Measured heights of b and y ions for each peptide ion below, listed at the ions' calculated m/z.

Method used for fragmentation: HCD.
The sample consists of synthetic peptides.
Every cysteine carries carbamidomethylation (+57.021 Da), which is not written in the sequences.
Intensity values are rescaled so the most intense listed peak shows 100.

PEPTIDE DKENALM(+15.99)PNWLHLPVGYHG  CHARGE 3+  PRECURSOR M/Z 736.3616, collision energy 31
213.098	58	y2
244.129	19	b2
373.172	18	b3
376.162	6	y3
409.689	1	b7 2+
433.183	16	y4
440.227	11	y8 2+
487.215	5	b4
496.769	2	y9 2+
515.237	1	b9 2+
532.251	4	y5
558.252	8	b5
589.809	3	y10 2+
608.277	5	b10 2+
629.304	100	y6
646.830	3	y11 2+
671.336	10	b6
695.357	33	y12 2+
733.348	11	b12 2+
742.388	28	y7
768.874	9	y13 2+
789.890	6	b13 2+
818.371	12	b7
825.417	5	y14 2+
860.935	5	y15 2+
879.447	30	y8
887.951	1	b15 2+
916.462	3	b16 2+
917.956	5	y16 2+
982.478	5	y17 2+
992.531	9	y9
997.993	4	b17 2+
1029.467	5	b9
1178.611	7	y10
1215.546	3	b10
1292.653	2	y11
1328.630	6	b11
1389.706	18	y12
1465.689	1	b12
1536.742	1	y13
1578.773	1	b13

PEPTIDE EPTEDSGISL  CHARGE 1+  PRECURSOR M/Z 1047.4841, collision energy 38
132.102	22	y1
219.134	100	y2
227.103	45	b2
328.150	87	b3
457.193	16	b4
572.220	23	b5
716.273	31	b7

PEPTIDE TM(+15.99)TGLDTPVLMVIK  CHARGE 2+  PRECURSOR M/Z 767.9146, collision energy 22
147.113	34	y1
249.090	85	b2
260.197	33	y2
350.138	26	b3
359.265	19	y3
407.159	18	b4
490.306	14	y4
520.244	26	b5
635.271	16	b6
717.391	14	y13 2+
799.511	29	y7
900.559	28	y8
1015.586	61	y9
1128.670	13	y10
1176.564	10	b11
1185.691	26	y11
1286.739	100	y12

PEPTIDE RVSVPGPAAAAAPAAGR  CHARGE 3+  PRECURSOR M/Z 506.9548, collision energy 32
172.108	1	b3 2+
175.119	3	y1
232.140	1	y2
236.137	23	y5 2+
270.169	1	b5 2+
271.656	4	y6 2+
298.679	3	b6 2+
303.178	4	y3
307.174	1	y7 2+
343.209	1	b3
347.206	50	b7 2+
374.215	8	y4
382.724	67	b8 2+
418.243	83	b9 2+
442.277	22	b4
453.761	36	b10 2+
462.257	3	y11 2+
471.267	100	y5
489.280	4	b11 2+
539.294	1	y13 2+
542.305	44	y6
596.352	74	b6
613.342	55	y7
681.878	1	y16 2+
684.379	35	y8
693.404	1	b7
755.416	22	y9
764.441	28	b8
826.453	9	y10
835.478	17	b9
906.516	8	b10
923.506	1	y11
977.553	4	b11
980.527	1	y12
1048.590	4	b12

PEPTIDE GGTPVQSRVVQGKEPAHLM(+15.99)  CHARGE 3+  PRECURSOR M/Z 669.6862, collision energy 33
115.050	2	b2
166.053	22	y1
216.098	28	b3
279.137	30	y2
313.151	2	b4
412.219	4	b5
416.196	18	y3
421.215	3	y7 2+
441.743	2	b9 2+
449.726	6	y8 2+
487.233	2	y4
491.277	1	b10 2+
513.755	6	y9 2+
555.307	1	b11 2+
563.290	3	y10 2+
583.817	1	b12 2+
584.286	44	y5
612.824	1	y11 2+
690.874	4	y12 2+
712.386	7	b14 2+
713.329	13	y6
734.390	27	y13 2+
783.411	3	b8
796.431	3	b16 2+
798.420	61	y14 2+
841.424	4	y7
847.954	40	y15 2+
864.961	34	b17 2+
882.479	4	b9
896.480	100	y16 2+
898.445	16	y8
921.503	3	b18 2+
981.548	7	b10
1026.504	4	y9
1109.606	4	b11
1125.572	2	y10
1294.723	1	b13

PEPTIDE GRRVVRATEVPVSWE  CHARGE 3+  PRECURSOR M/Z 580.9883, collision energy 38
148.060	84	y1
214.130	7	b2
334.140	35	y2
362.738	7	b6 2+
370.231	3	b3
421.172	6	y3
469.299	4	b4
513.302	92	b9 2+
562.836	100	b10 2+
611.362	51	b11 2+
617.293	3	y5
660.897	69	b12 2+
704.413	33	b13 2+
797.452	10	b14 2+